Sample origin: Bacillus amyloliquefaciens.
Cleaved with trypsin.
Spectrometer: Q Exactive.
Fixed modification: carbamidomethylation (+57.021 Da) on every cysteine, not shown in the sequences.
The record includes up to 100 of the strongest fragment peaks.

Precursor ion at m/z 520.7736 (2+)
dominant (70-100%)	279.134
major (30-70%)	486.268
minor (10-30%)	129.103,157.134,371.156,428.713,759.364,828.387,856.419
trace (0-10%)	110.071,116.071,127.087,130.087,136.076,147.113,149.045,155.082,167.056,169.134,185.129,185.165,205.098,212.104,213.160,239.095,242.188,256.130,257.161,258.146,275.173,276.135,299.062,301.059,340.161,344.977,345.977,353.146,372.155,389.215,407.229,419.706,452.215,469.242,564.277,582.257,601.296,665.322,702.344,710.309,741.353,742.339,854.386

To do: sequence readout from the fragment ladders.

The precursor m/z of 520.7736 at charge 2+ translates to a neutral mass of 1039.533 Da.

y series, reading in from the C-terminus, initial value water plus a proton (19.018):
y1 147.113: +128.095 = K
y2 275.173: +128.060 = Q
y3 389.215: +114.042 = N
y4 486.268: +97.053 = P
y5 601.296: +115.028 = D
y6 702.344: +101.048 = T
y7 759.364: +57.020 = G
y8 856.419: +97.055 = P
From the final y ion to the full peptide (MH+): 184.12 = a gap that may be A + L/I (this step gives no order)

From these steps alone: {184.12}PGTDPNQK.

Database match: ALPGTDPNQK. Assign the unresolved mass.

184.12 = AL (calculated 184.121)
The whole peptide comes to 1039.530 Da, against 1039.533 measured.

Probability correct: 0.99
Fragment matches: 129.103 -> y1-H2O, 130.087 -> y1-NH3, 147.113 -> y1, 157.134 -> a2, 185.129 -> b2, 256.130 -> int PGT, 257.161 -> y2-H2O, 258.146 -> y2-NH3, 275.173 -> y2, 340.161 -> int PNQ, 371.156 -> int PGTD, 389.215 -> y3, 419.706 -> y8-H2O 2+, 428.713 -> y8 2+, 469.242 -> y4-NH3, 486.268 -> y4, 582.257 -> int PGTDPN, 601.296 -> y5, 702.344 -> y6, 741.353 -> y7-H2O, 742.339 -> y7-NH3, 759.364 -> y7, 856.419 -> y8